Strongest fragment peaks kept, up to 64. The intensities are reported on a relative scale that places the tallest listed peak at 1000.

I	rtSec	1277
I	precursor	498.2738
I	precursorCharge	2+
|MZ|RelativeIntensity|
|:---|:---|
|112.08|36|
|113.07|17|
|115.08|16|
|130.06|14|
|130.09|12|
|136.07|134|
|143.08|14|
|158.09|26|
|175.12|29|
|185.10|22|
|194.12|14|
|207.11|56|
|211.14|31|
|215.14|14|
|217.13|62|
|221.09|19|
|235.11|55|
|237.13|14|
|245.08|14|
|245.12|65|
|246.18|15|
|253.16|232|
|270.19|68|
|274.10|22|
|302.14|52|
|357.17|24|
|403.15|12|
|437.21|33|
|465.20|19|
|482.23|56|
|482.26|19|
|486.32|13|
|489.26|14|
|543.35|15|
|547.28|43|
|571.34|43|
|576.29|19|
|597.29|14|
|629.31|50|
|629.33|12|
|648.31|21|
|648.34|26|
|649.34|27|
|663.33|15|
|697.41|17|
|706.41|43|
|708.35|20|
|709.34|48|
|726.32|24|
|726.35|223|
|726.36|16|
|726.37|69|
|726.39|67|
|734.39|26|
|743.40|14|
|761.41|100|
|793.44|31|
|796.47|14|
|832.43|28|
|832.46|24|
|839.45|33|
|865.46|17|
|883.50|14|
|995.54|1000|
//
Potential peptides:
#1 IRPFGYSR: 0.99
PTMs: none
Formula: C46H70N14O11
Monoisotopic mass: 994.5348 Da
Share of listed intensity explained: 49%
Bonds covered: 6 of 7
Residues the ladder does not order: I1-R2
What each peak is:
995.54: parent
253.16: b2-NH3
270.19: b2
245.12: y2-NH3
482.23: y4
629.31: y5
709.34: y6-NH3
571.34: b5
175.12: y1
734.39: b6
708.35: y6-H2O
726.36: y6

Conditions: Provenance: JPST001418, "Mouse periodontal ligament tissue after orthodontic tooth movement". Organism: Mus musculus. PFA-fixed, EDTA-decalcified cryosections, laser microdissection; SDS extraction, in-gel trypsin digestion; nanoLC C18 40-min gradient on TripleTOF 5600+, data-dependent acquisition, triplicate injections; Mascot search, spectral counting. Experimental condition: strain: C57BL/6J; material: periodontal ligament, mesial side (compression); treatment: none (contralateral control molar); time: 14 days. The proteins had been digested by trypsin. Acquisition was done on TripleTOF 5600.